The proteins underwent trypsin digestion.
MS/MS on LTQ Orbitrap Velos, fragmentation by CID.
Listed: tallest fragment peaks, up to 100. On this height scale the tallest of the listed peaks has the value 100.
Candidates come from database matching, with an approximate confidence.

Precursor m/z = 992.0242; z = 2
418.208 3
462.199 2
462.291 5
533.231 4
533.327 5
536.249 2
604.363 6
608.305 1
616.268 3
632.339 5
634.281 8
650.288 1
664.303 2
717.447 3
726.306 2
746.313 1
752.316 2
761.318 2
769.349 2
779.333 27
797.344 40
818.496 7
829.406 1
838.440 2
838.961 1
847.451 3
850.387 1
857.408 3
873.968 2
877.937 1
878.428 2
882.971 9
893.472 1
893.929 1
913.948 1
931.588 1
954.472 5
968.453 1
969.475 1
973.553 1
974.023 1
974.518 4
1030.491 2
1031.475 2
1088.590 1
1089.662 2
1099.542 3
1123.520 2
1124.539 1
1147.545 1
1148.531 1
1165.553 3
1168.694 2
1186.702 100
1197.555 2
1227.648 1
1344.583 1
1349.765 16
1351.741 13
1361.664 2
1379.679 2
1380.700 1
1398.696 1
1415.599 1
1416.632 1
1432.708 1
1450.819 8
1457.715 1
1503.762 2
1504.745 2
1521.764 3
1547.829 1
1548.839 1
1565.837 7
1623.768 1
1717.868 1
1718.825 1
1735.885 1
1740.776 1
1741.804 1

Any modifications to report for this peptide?
The answer is no.

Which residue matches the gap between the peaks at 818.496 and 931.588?
The peaks are 113.092 apart, matching leucine or isoleucine (L/I) with residue mass 113.084.

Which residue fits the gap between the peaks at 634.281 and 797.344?
The interval measures 163.063 and matches tyrosine (Y), residue mass 163.063.

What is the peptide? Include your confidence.
AFAGADTYPTGLTLAATITK 0.99

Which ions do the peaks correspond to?
| m/z | ion |
|---|---|
| 1186.70 | y12 |
| 797.34 | b8 |
| 779.33 | b8-H2O |
| 1349.77 | y13 |
| 882.97 | y18++ |
| 634.28 | b7 |
| 1450.82 | y14 |
| 1565.84 | y15 |
| 818.50 | y8 |
| 604.36 | y6 |
| 462.29 | y4 |
| 533.33 | y5 |
| 533.23 | b6 |
| 616.27 | b7-H2O |
| 847.45 | y17++ |
| 1521.76 | b16 |
| 418.21 | b5 |
| 1165.55 | b12 |
| 717.45 | y7 |
| 769.35 | a8 |
| 838.44 | y17-H2O++ |
| 873.97 | y18-H2O++ |
| 1379.68 | b14 |
| 1168.69 | y12-H2O |
| 1361.66 | b14-H2O |
| 1717.87 | b18-H2O |
| 1432.71 | b15-H2O |
| 1735.89 | b18 |
| 1147.55 | b12-H2O |
| 1548.84 | y15-H2O isotope |
| 1547.83 | y15-H2O |
| 931.59 | y9 |